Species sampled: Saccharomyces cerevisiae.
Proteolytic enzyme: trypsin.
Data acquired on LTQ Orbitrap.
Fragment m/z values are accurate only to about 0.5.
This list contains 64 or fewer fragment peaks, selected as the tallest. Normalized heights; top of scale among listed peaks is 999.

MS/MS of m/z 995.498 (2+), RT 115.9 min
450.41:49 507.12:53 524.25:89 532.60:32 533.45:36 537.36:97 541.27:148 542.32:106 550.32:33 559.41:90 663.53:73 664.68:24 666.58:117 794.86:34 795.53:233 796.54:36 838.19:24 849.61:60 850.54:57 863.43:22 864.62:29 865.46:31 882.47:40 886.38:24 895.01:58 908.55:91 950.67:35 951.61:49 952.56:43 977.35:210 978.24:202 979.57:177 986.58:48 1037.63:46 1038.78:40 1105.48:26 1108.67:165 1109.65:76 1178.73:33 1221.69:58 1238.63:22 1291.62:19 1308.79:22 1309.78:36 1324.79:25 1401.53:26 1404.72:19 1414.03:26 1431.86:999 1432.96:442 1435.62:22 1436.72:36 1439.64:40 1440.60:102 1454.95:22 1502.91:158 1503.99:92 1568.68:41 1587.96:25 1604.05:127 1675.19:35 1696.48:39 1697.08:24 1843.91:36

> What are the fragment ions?
450.41 y3 +FQR, 537.36 y4 +S, 666.58 y5 +E, 795.53 y6 +E, 908.55 y7 +I, 979.57 y8 +A, 1108.67 y9 +E, 1221.69 y10 +L, 1431.86 y12 +PL, 1502.91 y13 +A, 1604.05 y14 +T, 838.19 y15++ +A, 895.01 y16++ +N, 559.41 b6, 882.47 b9 +PLL, 1324.79 b13, 541.27 b6-H2O, 864.62 b9-H2O, 865.46 b9-NH3, 1178.73 b12-NH3, 1436.72 b14-NH3, 986.58 precursor-H2O++, 796.54 y6 M+1, 1109.65 y9 M+1, 1432.96 y12 M+1, 1503.99 y13 M+1

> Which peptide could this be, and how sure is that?
NSNATAPLLEAIEESFQR
Chance of being right: 99%
Could also be: -

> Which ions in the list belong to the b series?
b6, b9 and b13.